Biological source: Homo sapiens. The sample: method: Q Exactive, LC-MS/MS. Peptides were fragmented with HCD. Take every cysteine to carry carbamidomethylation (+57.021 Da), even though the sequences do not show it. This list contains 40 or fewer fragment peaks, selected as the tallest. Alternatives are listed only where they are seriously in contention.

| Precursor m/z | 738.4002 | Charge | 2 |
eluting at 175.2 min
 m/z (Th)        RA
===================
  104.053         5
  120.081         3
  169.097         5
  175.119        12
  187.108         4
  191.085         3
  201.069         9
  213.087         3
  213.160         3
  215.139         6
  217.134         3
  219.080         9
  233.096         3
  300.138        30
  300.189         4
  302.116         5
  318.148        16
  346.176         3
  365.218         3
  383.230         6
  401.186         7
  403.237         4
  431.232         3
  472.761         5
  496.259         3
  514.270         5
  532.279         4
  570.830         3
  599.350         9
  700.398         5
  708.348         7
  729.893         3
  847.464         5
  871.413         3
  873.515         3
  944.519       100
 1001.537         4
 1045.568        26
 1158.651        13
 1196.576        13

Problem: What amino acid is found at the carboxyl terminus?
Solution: R, that is, arginine.

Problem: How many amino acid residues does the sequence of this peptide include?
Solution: 13 residues in total.

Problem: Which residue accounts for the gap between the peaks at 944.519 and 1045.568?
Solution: The distance between the peaks is 101.049, which fits the residue mass of threonine (T), 101.048.

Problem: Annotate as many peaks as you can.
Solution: [(944.519, "y8"), (300.138, "b3-H2O"), (1045.568, "y9"), (318.148, "b3"), (1158.651, "y10"), (175.119, "y1"), (201.069, "b2-H2O"), (219.080, "b2"), (599.350, "y5"), (215.139, "internal-LT"), (514.270, "b5-H2O"), (700.398, "y6"), (169.097, "internal-SV-H2O"), (472.761, "y8++"), (104.053, "imm. M"), (847.464, "y7"), (532.279, "b5"), (403.237, "a4"), (187.108, "internal-SV"), (300.189, "internal-SVL"), (570.830, "y10-H2O++"), (213.160, "internal-VL"), (191.085, "a2"), (431.232, "b4"), (729.893, "precursor-NH3++"), (346.176, "internal-TPF"), (120.081, "imm. F")]

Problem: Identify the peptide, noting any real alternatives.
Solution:
1. MSVLTPFTPVIDR, 0.99

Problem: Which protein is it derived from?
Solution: 1,4-alpha-glucan-branching enzyme (GBE1, Q04446), residues 503 to 515.

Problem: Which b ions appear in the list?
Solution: b2, b3, b4 and b5.